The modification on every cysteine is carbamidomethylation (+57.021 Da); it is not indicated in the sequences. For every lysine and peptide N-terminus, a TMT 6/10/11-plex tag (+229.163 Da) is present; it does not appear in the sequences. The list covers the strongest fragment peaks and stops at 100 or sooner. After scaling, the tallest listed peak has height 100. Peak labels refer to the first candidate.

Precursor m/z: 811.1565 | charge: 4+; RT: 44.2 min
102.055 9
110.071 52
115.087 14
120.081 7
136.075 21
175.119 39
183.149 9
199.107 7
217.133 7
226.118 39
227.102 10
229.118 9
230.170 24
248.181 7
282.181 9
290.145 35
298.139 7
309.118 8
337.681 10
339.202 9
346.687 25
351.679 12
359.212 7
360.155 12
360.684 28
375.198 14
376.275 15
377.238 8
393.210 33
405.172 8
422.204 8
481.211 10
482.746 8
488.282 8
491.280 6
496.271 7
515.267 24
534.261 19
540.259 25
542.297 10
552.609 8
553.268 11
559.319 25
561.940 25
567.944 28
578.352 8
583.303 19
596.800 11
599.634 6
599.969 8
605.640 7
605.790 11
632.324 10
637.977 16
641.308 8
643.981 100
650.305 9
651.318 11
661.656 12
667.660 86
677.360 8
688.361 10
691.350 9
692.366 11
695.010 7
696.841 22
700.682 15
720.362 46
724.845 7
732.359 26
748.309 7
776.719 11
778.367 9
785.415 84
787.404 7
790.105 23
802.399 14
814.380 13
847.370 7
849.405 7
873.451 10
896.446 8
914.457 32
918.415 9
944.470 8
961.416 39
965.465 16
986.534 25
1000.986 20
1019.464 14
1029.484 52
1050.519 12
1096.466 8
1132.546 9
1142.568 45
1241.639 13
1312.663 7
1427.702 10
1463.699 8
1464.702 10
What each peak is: b15^3 = 643.981; b16^3 = 667.660; y7 = 785.415; immonium H = 110.071; y9 = 1029.484; b4 = 720.362; y10 = 1142.568; y1 = 175.119; y7^2 = 393.210; y8 = 914.457; b13^3 = 567.944; b4^2 = 360.684; b11^2 = 732.359; b7^2 = 540.259; y5 = 559.319; intact tag = 230.170; b10^2 = 696.841; b16^2 = 1000.986; b12^3 = 534.261; b3 = 583.303; b15^2 = 965.465; b17^3 = 700.682; y3 = 375.198; y11 = 1241.639; b4-18^2 = 351.679; b17^2 = 1050.519; int(PFD) = 360.155; b8^2 = 596.800; a4 = 692.366; b19^3 = 776.719; b9^2 = 632.324; int(EP) = 227.102; y13 = 1427.702; y6 = 688.361; y5-17 = 542.297; b11 iso1 = 1464.702; int(DI) = 229.118; immonium E = 102.055; b6^2 = 482.746; b11 = 1463.699; y4 = 488.282; y8-18 = 896.446; y12 = 1312.663; b14^3 = 605.640; immonium F = 120.081; b1 = 359.212; int(EP-28) = 199.107; int(PEA) = 298.139; b2 = 496.271
Best hit: EHSHPFDIAEAHTLDAVLDEPEALAER [99%]
Theoretical neutral mass: 3240.5890 Da
Error: +2.4 ppm
Intensity explained: 63%
Bond coverage: 24 of 26
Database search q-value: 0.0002
From protein: tRNA pseudouridine synthase B (truB, A0ABX6NL40)
Position in protein: 199-225
Precursor neutral mass: 3240.597 Da
Order taken from the database: P5-F6, A25-E26

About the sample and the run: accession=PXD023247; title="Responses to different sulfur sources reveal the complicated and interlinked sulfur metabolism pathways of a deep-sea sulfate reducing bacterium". Source organism: Oceanidesulfovibrio marinus. Sample conditions: run type: fraction series; strain: CS1; material: cells. Protease for the digest: trypsin. The spectra come from Q Exactive Plus, and fragmentation was by HCD.